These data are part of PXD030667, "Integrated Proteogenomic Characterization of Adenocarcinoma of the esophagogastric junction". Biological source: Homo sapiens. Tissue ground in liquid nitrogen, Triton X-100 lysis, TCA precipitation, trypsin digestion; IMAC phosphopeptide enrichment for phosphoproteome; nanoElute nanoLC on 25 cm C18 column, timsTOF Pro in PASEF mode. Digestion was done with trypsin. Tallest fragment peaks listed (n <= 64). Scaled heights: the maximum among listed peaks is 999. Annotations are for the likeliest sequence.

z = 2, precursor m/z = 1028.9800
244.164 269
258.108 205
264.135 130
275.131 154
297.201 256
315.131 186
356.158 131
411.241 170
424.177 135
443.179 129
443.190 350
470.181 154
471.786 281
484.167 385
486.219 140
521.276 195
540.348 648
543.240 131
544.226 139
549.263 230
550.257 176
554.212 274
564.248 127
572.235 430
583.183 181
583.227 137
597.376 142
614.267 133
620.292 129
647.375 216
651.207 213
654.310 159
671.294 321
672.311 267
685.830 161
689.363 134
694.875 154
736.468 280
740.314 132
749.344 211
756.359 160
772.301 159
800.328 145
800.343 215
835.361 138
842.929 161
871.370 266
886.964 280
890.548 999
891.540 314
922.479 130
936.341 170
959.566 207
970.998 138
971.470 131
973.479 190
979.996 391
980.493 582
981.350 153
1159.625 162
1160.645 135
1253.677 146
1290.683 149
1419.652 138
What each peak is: 244.164: y2, 258.108: b3, 315.131: internal-QGE, 443.190: b5, 540.348: y5, 554.212: b6-H2O, 572.235: b6, 671.294: b7, 736.468: y7, 800.343: b8, 871.370: b9, 886.964: y18-H3PO4^2+, 890.548: y9, 922.479: y19-H3PO4^2+, 959.566: y10-H3PO4, 971.470: y19^2+, 979.996: p-H3PO4^2+, 980.493: p-H3PO4^2+ isotope, 1159.625: y12-H3PO4, 1419.652: b15-H3PO4
Top candidate: DAAQGEVEAES(ph)PGPVPAKPK
Confidence in the match: very strong
Could also be: nothing close
Mods: phosphorylation on S11
Monoisotopic mass: 2055.9514 Da
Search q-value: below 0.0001
Precursor neutral mass: 2055.945 Da